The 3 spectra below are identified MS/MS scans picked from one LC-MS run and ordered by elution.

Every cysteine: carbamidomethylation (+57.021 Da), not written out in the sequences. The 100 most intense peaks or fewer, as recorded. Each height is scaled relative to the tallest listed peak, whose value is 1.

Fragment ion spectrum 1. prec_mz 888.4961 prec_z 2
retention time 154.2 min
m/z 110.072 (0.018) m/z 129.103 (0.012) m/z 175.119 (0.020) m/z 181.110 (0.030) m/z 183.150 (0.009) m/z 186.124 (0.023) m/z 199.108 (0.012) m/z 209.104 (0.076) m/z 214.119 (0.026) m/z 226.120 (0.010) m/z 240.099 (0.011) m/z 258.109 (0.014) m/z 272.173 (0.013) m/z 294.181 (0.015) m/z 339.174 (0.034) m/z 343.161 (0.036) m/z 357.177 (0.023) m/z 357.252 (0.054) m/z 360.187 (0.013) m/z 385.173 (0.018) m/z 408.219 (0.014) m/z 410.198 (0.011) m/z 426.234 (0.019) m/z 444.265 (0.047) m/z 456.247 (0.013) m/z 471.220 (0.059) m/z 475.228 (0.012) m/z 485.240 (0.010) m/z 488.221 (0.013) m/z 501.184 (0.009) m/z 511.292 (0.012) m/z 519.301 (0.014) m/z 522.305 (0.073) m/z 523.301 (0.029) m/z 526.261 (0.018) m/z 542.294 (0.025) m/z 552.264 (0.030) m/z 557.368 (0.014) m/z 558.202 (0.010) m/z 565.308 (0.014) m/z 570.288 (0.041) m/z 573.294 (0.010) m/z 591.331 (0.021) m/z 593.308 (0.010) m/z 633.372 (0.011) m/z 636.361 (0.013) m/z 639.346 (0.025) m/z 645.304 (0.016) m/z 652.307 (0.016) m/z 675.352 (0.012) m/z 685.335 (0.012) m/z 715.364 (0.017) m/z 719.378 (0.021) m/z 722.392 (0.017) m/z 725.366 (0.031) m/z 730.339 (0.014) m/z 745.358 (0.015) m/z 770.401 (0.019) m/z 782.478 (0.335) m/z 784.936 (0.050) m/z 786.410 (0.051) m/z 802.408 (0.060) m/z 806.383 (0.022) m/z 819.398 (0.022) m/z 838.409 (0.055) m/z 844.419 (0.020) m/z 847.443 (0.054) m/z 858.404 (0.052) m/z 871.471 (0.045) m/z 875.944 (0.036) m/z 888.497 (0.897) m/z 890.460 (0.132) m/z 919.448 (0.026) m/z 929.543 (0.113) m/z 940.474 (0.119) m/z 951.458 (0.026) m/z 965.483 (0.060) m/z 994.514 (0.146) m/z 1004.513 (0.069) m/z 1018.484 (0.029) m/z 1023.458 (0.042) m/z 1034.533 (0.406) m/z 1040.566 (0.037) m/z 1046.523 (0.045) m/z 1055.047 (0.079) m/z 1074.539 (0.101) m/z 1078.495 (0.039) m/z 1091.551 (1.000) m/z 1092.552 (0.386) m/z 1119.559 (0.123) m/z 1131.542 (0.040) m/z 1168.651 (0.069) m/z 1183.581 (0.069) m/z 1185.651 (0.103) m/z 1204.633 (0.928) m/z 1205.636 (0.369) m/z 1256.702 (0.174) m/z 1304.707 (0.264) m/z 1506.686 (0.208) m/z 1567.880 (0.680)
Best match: HAPTLAQQFPQLSPLK
Probability correct: 0.99
Mods: none; Explained intensity: 50%; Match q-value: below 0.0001; Source protein: NADH:ubiquinone reductase (non-electrogenic) (BN1205_082690, B9PTW2); Location: 503-518; Precursor neutral mass: 1774.978 Da
Assignments:
mz,ion
357.252,y3
557.368,y5
782.478,y7
929.543,y8
1185.651,y10
1256.702,y11
1567.880,y14
209.104,b2
591.331,b6
719.378,b7
847.443,b8
994.514,b9
1091.551,b10
129.103,y1-H2O
1040.566,y9-NH3
1168.651,y10-NH3
1074.539,b10-NH3
181.110,a2
888.497,parent^2+
199.108,int. PT
226.120,int. PQ
426.234,int. PQLS
475.228,int. AQQF
639.346,int. PTLAQQ
110.072,immonium H
1092.552,b10 M+1
Probably co-isolated: NVEQVLGPVNSDVFTR, 2+, precursor 887.46. Ions: y1 175.119, b2 214.119, b3 343.161, b4 471.220, y4 522.305, b5 570.288, y7 838.409, y9 1034.533, y11 1204.633

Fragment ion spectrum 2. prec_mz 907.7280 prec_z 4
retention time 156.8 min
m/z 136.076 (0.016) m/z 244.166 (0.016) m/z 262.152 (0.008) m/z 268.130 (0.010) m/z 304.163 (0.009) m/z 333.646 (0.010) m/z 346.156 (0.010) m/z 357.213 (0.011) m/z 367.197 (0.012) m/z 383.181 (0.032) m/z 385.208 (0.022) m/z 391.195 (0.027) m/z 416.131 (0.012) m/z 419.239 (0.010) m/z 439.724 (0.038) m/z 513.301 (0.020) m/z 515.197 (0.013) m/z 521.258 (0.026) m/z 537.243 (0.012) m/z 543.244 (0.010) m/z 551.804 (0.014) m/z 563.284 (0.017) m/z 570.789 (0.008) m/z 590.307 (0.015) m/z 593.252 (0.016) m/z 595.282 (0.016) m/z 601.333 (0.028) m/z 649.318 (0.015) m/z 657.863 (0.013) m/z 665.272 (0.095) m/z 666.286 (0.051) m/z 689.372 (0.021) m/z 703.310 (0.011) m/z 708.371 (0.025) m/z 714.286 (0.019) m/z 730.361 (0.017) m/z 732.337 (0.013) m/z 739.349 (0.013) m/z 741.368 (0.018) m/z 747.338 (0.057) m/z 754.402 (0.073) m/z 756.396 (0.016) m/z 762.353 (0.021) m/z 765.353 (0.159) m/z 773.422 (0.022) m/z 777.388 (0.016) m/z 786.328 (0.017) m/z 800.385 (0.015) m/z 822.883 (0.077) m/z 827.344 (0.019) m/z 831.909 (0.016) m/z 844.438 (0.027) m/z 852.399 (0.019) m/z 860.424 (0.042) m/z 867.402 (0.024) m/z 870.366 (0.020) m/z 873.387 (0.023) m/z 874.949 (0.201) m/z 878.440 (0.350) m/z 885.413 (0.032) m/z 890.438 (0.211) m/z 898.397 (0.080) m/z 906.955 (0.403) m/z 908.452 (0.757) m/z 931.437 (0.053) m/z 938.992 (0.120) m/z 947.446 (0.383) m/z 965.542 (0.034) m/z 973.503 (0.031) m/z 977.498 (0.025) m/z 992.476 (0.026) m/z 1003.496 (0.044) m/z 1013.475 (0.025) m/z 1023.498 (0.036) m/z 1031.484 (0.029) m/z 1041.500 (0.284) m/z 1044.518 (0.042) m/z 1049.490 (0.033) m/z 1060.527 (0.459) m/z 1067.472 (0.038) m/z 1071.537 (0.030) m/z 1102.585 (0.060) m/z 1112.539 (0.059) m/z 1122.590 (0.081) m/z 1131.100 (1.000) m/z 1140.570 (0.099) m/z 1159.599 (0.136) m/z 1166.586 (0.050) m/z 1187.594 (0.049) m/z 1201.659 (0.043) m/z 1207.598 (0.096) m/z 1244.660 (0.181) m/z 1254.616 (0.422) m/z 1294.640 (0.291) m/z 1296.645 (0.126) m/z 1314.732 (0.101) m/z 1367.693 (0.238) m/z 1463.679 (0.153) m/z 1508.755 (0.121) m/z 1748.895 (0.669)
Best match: HSSPQEVLYVGGIPSTVKPQQVHVLGPTVSDESR
Probability correct: 0.99
Mods: none; Explained intensity: 60%; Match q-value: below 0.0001; Precursor neutral mass: 3626.883 Da
Assignments:
mz,ion
262.152,y2
391.195,y3
593.252,y5
947.446,y9
1060.527,y10
1159.599,y11
1296.645,y12
1748.895,y16
874.949,y16^2+
938.992,y17^2+
1131.100,y21^2+
754.402,y21^3+
1244.660,y24^2+
537.243,b5
666.286,b6
333.646,b6^2+
765.353,b7
383.181,b7^2+
878.440,b8
439.724,b8^2+
1041.500,b9
521.258,b9^2+
1140.570,b10
570.789,b10^2+
1254.616,b12
1367.693,b13
873.387,y8-NH3
1122.590,y21-NH3^2+
747.338,b7-H2O
860.424,b8-H2O
1023.498,b9-H2O
385.208,int. PSTV
513.301,int. PSTVK
590.307,int. PQQVH
689.372,int. PQQVHV
136.076,immonium Y

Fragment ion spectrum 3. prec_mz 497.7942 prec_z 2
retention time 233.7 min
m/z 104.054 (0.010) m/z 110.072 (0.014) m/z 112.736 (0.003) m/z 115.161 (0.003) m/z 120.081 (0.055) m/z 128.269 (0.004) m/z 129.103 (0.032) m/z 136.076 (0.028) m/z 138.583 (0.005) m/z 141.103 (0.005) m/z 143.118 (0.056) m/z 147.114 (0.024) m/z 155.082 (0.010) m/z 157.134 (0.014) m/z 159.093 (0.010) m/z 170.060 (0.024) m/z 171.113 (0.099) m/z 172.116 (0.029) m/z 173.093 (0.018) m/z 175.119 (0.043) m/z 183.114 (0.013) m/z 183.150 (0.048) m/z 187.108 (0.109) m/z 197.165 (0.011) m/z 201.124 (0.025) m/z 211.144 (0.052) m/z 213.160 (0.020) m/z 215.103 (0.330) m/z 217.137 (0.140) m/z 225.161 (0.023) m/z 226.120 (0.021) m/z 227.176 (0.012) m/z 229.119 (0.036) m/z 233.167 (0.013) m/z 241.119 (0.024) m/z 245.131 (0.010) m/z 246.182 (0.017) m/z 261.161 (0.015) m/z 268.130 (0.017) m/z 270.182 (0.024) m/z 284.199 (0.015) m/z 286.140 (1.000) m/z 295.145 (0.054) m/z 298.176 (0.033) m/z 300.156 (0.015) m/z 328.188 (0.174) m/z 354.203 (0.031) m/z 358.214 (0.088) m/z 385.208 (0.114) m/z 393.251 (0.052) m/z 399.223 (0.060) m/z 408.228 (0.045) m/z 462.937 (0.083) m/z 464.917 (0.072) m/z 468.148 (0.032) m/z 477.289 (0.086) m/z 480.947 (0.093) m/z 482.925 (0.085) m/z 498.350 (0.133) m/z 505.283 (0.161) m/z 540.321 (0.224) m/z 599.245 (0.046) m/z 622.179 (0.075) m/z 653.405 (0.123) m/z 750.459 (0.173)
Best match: MLPIFFVK
Probability correct: 0.99
Mods: none; Explained intensity: 19%; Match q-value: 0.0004; Source protein: Transmembrane protein (BN1205_083240, B9QE07); Location: 462-469; Precursor neutral mass: 993.574 Da
Assignments:
mz,ion
147.114,y1
246.182,y2
393.251,y3
540.321,y4
653.405,y5
750.459,y6
245.131,b2
129.103,y1-H2O
217.137,a2
104.054,immonium M
120.081,immonium F

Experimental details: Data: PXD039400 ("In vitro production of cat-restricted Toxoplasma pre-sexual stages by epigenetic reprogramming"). The study's record names Homo sapiens and Toxoplasma gondii RH. The sample: strain: RH AP2XII-1 mAID / AP2XI-2 mAID; material: infected human foreskin fibroblast cells; genotype: AP2XII-1 and AP2XI-2 conditional double knockdown (auxin-inducible degron); treatment: indole-3-acetic acid (AP2 depletion); time: 48 h; medium: DMEM with 10% fetal bovine serum. Proteins were proteolysed with trypsin. Spectra from Q Exactive HF.